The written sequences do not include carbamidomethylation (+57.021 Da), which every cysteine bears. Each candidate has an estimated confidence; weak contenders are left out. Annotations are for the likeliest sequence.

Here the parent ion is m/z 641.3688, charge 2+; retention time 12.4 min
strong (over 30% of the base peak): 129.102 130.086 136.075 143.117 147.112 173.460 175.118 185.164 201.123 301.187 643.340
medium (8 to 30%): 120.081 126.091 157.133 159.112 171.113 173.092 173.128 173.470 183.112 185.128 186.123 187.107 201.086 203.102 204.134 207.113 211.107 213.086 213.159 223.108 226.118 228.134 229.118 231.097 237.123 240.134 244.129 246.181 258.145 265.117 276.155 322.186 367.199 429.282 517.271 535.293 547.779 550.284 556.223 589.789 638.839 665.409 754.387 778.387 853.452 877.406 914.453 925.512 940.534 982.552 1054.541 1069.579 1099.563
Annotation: 147.11: y1, 204.13: y2, 301.19: y3, 429.28: y4, 665.41: y6, 940.53: y8, 1069.58: y9, 535.29: y9²⁺, 213.16: b2, 754.39: b6, 853.45: b7, 129.10: y1-H2O, 130.09: y1-NH3, 186.12: y2-H2O, 187.11: y2-NH3, 185.16: a2, 120.08: immonium F
Sequence: IVEFQHVKPGK
How sure: secure
Modified residues: none
Chemical formula: C60H96N16O15
Theoretical neutral mass: 1280.7241 Da
Precursor error: -0.8 ppm
Matched intensity: 37%
Bonds covered: 8 of 10
Precursor neutral mass: 1280.723 Da

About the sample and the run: Mouse cecal microbial communities were incubated anaerobically in diluted medium with inulin, either unlabeled or uniformly 13C-labeled, to trace substrate assimilation into proteins by proteomic stable isotope probing. Samples were taken over a 24-hour time course (0–24 h) with biological replicates and analysed by label-free metaproteomics. The digest was prepared with trypsin. Spectra from Orbitrap Fusion, fragmentation method HCD.